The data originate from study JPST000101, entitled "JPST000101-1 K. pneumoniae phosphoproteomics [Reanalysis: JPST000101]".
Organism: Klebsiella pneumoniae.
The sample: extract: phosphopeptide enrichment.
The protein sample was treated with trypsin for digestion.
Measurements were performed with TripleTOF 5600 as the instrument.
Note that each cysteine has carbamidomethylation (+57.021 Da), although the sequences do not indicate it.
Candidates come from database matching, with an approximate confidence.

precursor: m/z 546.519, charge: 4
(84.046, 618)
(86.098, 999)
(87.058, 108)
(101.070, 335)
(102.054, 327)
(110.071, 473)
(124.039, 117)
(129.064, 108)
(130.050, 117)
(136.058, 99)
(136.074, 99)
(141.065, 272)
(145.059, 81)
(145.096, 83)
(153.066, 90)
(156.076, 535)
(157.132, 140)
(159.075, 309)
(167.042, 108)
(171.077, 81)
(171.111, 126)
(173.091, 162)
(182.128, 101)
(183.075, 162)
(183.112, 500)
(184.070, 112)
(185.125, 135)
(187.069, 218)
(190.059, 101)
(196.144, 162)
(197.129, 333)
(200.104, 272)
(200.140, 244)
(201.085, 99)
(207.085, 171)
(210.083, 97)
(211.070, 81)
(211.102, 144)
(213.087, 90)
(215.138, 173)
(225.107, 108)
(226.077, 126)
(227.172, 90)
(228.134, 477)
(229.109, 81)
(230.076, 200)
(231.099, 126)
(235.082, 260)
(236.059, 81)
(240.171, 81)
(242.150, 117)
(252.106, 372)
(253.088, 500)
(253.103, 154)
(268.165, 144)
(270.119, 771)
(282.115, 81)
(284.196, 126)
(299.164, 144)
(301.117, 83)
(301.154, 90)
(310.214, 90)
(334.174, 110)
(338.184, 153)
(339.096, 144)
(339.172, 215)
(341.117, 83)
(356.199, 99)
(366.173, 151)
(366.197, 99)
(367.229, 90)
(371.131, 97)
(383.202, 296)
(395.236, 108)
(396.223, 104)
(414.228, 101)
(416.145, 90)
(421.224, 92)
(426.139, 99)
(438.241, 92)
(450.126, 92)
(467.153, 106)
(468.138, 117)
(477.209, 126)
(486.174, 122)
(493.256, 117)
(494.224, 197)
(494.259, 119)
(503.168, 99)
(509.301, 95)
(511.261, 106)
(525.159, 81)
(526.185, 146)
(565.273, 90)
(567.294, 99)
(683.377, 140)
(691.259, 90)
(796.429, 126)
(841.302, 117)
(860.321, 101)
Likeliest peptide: GENDSGSTEVQVALLTAQINH
Certainty: good
Molecular formula: C90H147N27O36; Intensity explained: 30%; Bonds covered: 9 of 20; From protein: Small ribosomal subunit protein uS15 (rpsO, A6TEI4); Location: 18-38
Peak identities: immonium L/I at 86.098 | immonium Q at 101.070 | immonium E at 102.054 | immonium H at 110.071 | y1 at 156.076 | a2 at 159.075 | b2 at 187.069 | y2 at 270.119 | int VAL at 284.196 | b3 at 301.117 | y3-NH3 at 366.173 | y3 at 383.202 | b4 at 416.145 | b5 at 503.168 | y4 at 511.261 | y5-NH3 at 565.273 | y7 at 796.429